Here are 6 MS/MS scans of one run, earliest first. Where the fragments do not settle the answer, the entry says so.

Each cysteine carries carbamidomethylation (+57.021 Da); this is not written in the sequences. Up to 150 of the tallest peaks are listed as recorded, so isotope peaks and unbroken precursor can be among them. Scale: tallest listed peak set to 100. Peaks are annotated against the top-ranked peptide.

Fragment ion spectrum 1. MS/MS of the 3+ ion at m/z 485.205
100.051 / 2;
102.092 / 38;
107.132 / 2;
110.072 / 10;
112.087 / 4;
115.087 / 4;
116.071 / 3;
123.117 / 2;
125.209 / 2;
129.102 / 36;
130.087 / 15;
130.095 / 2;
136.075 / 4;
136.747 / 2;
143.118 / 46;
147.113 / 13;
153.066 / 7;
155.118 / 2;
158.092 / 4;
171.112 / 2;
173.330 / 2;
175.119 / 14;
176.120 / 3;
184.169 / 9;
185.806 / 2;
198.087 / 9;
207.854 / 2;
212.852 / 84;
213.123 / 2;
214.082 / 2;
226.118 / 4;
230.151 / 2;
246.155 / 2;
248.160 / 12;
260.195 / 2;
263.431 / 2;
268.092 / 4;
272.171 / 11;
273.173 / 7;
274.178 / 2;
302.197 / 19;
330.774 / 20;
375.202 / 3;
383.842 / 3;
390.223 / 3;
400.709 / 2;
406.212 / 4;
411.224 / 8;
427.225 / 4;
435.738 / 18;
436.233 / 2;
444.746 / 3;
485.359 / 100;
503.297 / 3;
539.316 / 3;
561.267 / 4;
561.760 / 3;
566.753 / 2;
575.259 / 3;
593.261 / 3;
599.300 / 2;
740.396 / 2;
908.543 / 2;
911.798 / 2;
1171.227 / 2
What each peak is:
m/z 147.113: y1
m/z 248.160: y2
m/z 411.224: y3
m/z 539.316: y4
m/z 740.396: y6
m/z 171.112: b2
m/z 129.102: y1-H2O
m/z 130.087: y1-NH3
m/z 230.151: y2-H2O
m/z 116.071: y2-NH3++
m/z 593.261: y10-H3PO4++
m/z 143.118: a2
m/z 136.075: Y immonium
Candidate: AVS[Phospho]M[Oxidation]DNSNKYTK
Assignment confidence: high, 95%

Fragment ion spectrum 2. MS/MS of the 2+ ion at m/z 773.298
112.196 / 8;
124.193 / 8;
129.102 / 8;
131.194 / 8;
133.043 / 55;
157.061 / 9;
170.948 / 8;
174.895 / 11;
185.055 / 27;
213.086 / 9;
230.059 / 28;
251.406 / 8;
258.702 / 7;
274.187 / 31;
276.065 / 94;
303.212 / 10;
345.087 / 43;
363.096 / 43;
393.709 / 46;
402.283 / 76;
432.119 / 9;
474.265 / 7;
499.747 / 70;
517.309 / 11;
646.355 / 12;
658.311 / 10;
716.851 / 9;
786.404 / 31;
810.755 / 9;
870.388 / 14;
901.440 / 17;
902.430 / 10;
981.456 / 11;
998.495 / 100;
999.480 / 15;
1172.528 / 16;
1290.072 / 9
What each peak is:
m/z 303.212: y2
m/z 402.283: y3
m/z 517.309: y4
m/z 646.355: y5
m/z 276.065: b2
m/z 363.096: b3
m/z 129.102: y1-H2O
m/z 786.404: y7-H3PO4
m/z 393.709: y7-H3PO4++
m/z 901.440: y8-H3PO4
m/z 998.495: y9-H3PO4
m/z 499.747: y9-H3PO4++
m/z 345.087: b3-H2O
m/z 432.119: b4-H2O
m/z 133.043: a1
m/z 213.086: internal PD
Candidate: CDSSPDS[Phospho]AEDVRK
Assignment confidence: very high, 99%

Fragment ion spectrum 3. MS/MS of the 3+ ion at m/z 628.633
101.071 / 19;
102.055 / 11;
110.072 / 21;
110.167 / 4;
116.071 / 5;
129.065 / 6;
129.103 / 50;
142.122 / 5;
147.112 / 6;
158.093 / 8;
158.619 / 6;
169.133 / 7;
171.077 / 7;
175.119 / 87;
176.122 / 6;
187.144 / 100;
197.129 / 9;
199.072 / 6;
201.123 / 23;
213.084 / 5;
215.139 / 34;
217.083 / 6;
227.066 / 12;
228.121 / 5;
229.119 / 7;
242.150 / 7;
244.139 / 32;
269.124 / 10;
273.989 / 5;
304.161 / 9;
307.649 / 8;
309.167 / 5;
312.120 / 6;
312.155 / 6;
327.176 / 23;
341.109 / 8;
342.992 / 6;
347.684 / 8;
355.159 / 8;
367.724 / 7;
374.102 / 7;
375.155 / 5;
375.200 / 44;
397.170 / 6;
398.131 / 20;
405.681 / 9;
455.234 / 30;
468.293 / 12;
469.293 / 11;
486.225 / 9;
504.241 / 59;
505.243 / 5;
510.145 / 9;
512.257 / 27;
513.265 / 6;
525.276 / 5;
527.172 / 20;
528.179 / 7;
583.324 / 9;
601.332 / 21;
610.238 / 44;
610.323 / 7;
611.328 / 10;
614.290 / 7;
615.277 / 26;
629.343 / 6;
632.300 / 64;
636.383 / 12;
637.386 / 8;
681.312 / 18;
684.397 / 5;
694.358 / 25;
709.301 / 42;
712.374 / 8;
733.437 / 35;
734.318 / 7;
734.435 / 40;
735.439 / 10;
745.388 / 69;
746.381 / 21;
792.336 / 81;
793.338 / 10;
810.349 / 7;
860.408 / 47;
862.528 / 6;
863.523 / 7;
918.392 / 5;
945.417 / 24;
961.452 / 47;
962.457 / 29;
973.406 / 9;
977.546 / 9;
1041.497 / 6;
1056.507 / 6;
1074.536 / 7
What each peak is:
m/z 175.119: y1
m/z 304.161: y2
m/z 375.200: y3
m/z 504.241: y4
m/z 632.300: y5
m/z 745.388: y6
m/z 860.408: y7
m/z 961.452: y8
m/z 1074.536: y9
m/z 244.139: b2
m/z 213.084: b3++
m/z 610.238: b5
m/z 709.301: b6
m/z 355.159: b6++
m/z 810.349: b7
m/z 405.681: b7++
m/z 158.093: y1-NH3
m/z 486.225: y4-H2O
m/z 614.290: y5-H2O
m/z 615.277: y5-NH3
m/z 307.649: y5-H2O++
m/z 327.176: b3-H3PO4
m/z 455.234: b4-H3PO4
m/z 228.121: b4-H3PO4++
m/z 512.257: b5-H3PO4
m/z 611.328: b6-H3PO4
m/z 712.374: b7-H3PO4
m/z 792.336: b7-H2O
m/z 397.170: b7-NH3++
m/z 681.312: a6
m/z 187.144: internal TL-CO
m/z 197.129: internal TL-H2O
m/z 199.072: internal TD-H2O
m/z 201.123: internal VT
m/z 215.139: internal TL
m/z 217.083: internal TD
m/z 229.119: internal DL
m/z 242.150: internal LQ
m/z 101.071: Q immonium
m/z 102.055: E immonium
m/z 176.122: y1 isotope
m/z 505.243: y4 isotope
m/z 513.265: b5-H3PO4 isotope
m/z 793.338: b7-H2O isotope
m/z 962.457: y8 isotope
Candidate: RST[Phospho]QGVTLTDLQEAER
Assignment confidence: moderate, 80%
Not ruled out: RS[Phospho]TQGVTLTDLQEAER (very low, 20%)

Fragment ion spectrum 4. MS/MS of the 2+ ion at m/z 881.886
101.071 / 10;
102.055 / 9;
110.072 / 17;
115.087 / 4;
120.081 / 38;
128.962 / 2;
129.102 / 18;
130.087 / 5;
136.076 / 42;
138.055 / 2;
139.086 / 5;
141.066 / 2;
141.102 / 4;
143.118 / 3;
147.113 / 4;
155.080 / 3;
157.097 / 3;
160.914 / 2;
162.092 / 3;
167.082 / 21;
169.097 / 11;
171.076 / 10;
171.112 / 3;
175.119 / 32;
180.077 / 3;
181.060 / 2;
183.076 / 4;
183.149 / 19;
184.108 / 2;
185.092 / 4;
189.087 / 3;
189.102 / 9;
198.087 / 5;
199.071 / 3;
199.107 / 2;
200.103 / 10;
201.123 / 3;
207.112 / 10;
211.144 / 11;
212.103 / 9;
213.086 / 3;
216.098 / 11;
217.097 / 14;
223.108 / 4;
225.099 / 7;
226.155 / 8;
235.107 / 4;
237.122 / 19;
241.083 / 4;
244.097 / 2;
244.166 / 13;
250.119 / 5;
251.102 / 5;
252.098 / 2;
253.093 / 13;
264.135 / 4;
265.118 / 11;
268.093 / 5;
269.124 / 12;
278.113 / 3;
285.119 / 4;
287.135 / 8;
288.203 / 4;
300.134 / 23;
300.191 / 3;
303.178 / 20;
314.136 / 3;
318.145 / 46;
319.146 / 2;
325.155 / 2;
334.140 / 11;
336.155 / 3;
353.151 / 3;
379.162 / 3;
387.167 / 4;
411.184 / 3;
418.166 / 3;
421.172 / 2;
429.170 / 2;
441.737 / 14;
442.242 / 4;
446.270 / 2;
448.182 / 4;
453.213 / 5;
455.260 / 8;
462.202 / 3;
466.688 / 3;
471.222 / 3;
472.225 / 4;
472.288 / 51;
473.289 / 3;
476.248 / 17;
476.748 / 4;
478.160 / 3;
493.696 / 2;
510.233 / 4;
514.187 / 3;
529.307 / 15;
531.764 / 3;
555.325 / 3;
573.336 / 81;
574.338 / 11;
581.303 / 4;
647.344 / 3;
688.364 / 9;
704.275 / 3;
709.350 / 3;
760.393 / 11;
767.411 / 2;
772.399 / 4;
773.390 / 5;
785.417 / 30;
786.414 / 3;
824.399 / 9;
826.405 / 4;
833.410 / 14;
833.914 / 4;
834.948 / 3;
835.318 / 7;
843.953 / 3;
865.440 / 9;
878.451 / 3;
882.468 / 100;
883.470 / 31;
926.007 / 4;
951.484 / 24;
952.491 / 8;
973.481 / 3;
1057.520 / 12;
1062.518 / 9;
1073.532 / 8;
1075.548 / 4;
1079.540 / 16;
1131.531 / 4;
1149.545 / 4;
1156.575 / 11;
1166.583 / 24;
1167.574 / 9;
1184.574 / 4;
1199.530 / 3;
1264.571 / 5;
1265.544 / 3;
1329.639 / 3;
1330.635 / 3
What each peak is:
m/z 175.119: y1
m/z 288.203: y2
m/z 472.288: y4
m/z 573.336: y5
m/z 688.364: y6
m/z 785.417: y7
m/z 441.737: y8++
m/z 235.107: b2
m/z 336.155: b3
m/z 455.260: y4-NH3
m/z 555.325: y5-H2O
m/z 767.411: y7-H2O
m/z 865.440: y8-NH3
m/z 951.484: y9-H3PO4
m/z 476.248: y9-H3PO4++
m/z 1079.540: y10-H3PO4
m/z 1166.583: y11-H3PO4
m/z 1329.639: y12-H3PO4
m/z 217.097: b2-H2O
m/z 318.145: b3-H2O
m/z 207.112: a2
m/z 157.097: internal PS-CO
m/z 167.082: internal PS-H2O
m/z 171.076: internal ST-H2O
m/z 171.112: internal TP-CO
m/z 185.092: internal PS
m/z 189.087: internal ST
m/z 198.087: internal SQ-H2O
m/z 199.107: internal TP
m/z 201.123: internal SL
m/z 213.086: internal PD
m/z 216.098: internal SQ
m/z 223.108: internal YS-CO
m/z 237.122: internal TY-CO
m/z 251.102: internal YS
m/z 265.118: internal TY
m/z 314.136: internal PDT
m/z 379.162: internal YSQ
m/z 411.184: internal PPDT
m/z 101.071: Q immonium
m/z 120.081: F immonium
m/z 136.076: Y immonium
m/z 319.146: b3-H2O isotope
m/z 442.242: y8++ isotope
m/z 473.289: y4 isotope
m/z 476.748: y9-H3PO4++ isotope
m/z 574.338: y5 isotope
m/z 786.414: y7 isotope
m/z 952.491: y9-H3PO4 isotope
m/z 1330.635: y12-H3PO4 isotope
Candidate: FSTYSQS[Phospho]PPDTPSLR
Assignment confidence: very high, 99%

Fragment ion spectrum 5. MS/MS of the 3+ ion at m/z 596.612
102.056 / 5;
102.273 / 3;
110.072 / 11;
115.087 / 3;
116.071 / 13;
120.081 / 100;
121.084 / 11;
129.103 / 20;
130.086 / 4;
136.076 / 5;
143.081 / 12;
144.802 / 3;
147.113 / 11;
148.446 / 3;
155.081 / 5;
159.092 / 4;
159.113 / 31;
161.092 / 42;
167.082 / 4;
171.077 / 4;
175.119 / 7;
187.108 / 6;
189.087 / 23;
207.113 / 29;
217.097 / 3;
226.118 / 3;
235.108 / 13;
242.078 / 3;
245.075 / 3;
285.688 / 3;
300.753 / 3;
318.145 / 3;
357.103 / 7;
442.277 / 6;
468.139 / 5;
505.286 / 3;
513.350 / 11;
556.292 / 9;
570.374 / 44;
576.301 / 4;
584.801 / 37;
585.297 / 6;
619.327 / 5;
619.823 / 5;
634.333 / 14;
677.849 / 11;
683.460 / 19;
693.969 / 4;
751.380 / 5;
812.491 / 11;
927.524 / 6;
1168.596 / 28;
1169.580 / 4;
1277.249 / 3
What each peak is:
m/z 147.113: y1
m/z 513.350: y4
m/z 570.374: y5
m/z 285.688: y5++
m/z 683.460: y6
m/z 812.491: y7
m/z 927.524: y8
m/z 189.087: b2
m/z 129.103: y1-H2O
m/z 130.086: y1-NH3
m/z 556.292: y10-H3PO4++
m/z 1168.596: y11-H3PO4
m/z 584.801: y11-H3PO4++
m/z 634.333: y12-H3PO4++
m/z 677.849: y13-H3PO4++
m/z 751.380: y14-H3PO4++
m/z 171.077: b2-H2O
m/z 318.145: b3-H2O
m/z 161.092: a2
m/z 155.081: internal GP
m/z 159.113: internal SV-CO
m/z 187.108: internal SV
m/z 207.113: internal SF-CO
m/z 217.097: internal SF-H2O
m/z 235.108: internal SF
m/z 245.075: internal DE
m/z 102.056: E immonium
m/z 120.081: F immonium
m/z 121.084: F immonium isotope
Candidate: TSFSVGS[Phospho]DDELGPIRK
Assignment confidence: very high, 99%

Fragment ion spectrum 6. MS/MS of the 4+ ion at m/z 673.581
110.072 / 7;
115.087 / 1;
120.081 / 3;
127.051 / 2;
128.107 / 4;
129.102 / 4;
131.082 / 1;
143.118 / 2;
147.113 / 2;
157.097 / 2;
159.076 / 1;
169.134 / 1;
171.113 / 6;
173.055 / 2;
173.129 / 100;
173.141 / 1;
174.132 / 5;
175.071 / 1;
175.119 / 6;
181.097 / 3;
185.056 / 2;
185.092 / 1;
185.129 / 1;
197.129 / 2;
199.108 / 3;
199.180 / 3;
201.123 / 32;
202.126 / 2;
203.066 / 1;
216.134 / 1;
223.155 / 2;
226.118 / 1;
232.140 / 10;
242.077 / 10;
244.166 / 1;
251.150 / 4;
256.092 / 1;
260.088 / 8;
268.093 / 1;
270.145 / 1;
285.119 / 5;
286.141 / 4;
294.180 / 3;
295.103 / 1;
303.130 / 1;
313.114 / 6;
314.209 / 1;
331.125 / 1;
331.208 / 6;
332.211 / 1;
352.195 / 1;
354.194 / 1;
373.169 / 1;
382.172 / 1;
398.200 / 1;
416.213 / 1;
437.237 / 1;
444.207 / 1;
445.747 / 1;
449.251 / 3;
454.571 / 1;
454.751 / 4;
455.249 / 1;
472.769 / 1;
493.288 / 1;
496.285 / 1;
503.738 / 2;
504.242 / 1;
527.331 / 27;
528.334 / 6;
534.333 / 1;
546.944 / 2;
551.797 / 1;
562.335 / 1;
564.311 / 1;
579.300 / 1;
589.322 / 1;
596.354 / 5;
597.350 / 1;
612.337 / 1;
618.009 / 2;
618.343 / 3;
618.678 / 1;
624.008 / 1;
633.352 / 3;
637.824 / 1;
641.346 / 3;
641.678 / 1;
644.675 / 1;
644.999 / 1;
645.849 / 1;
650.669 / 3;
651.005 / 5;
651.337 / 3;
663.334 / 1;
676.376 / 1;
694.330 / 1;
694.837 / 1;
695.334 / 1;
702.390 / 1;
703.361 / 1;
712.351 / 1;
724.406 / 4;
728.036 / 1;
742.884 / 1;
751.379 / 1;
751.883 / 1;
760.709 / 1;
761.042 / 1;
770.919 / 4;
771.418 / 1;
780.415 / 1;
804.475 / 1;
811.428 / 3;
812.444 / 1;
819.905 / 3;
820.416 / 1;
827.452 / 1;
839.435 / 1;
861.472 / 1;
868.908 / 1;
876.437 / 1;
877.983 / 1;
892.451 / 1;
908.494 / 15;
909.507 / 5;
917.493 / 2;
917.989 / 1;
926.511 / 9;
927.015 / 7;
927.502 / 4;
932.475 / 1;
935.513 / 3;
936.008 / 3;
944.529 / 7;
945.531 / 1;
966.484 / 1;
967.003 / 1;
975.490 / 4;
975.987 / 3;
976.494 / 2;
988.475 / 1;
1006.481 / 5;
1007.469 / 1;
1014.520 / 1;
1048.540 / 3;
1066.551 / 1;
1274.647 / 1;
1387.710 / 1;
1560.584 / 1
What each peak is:
m/z 175.119: y1
m/z 232.140: y2
m/z 331.208: y3
m/z 527.331: y5
m/z 694.330: y6
m/z 1006.481: y9
m/z 503.738: y9++
m/z 868.908: y15++
m/z 201.123: b2
m/z 314.209: b3
m/z 724.406: b14++
m/z 596.354: y6-H3PO4
m/z 908.494: y9-H3PO4
m/z 988.475: y9-H2O
m/z 454.751: y9-H3PO4++
m/z 1274.647: y12-H3PO4
m/z 637.824: y12-H3PO4++
m/z 694.837: y13-H3PO4++
m/z 751.379: y14-H3PO4++
m/z 819.905: y15-H3PO4++
m/z 975.490: y18-H3PO4++
m/z 173.129: a2
m/z 129.102: internal VG-CO
m/z 131.082: internal SA-CO
m/z 143.118: internal LG-CO
m/z 157.097: internal VG
m/z 159.076: internal SA
m/z 169.134: internal PV-CO
m/z 171.113: internal LG
m/z 173.055: internal GD
m/z 175.071: internal DS-CO
m/z 181.097: internal PT-H2O
m/z 185.056: internal DS-H2O
m/z 185.092: internal PS
m/z 197.129: internal PV
m/z 199.108: internal PT
m/z 203.066: internal DS
m/z 223.155: internal LH-CO
m/z 242.077: internal GDS-H2O
m/z 251.150: internal LH
m/z 260.088: internal GDS
m/z 270.145: internal APT
m/z 286.141: internal LGD
m/z 331.125: internal GDSA
m/z 373.169: internal LGDS
m/z 449.251: internal PTLH
m/z 493.288: internal HLNK
m/z 562.335: internal PTLHL
m/z 676.376: internal PTLHLN
m/z 110.072: H immonium
m/z 174.132: a2 isotope
m/z 202.126: b2 isotope
m/z 332.211: y3 isotope
m/z 455.249: y9-H3PO4++ isotope
m/z 504.242: y9++ isotope
m/z 528.334: y5 isotope
m/z 695.334: y13-H3PO4++ isotope
m/z 751.883: y14-H3PO4++ isotope
m/z 975.987: y18-H3PO4++ isotope
m/z 976.494: y18-H3PO4++ 2nd isotope
Candidate: SLLGDSAPTLHLNKGT[Phospho]PSQS[Phospho]PVVGR
Assignment confidence: high, 95%

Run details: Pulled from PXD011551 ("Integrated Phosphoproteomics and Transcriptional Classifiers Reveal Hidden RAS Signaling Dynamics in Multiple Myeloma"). This sample is of Homo sapiens origin. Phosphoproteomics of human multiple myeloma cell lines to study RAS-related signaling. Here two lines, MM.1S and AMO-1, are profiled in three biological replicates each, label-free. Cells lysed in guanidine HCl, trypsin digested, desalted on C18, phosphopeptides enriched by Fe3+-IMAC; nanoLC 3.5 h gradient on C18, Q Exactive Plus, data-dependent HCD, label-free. Conditions of this sample: health: multiple myeloma; strain: MM.1S; extract: phosphopeptide enrichment (Fe3+-IMAC). Proteolysis was carried out with trypsin. The instrument was Q Exactive Plus, and the fragmentation method was HCD.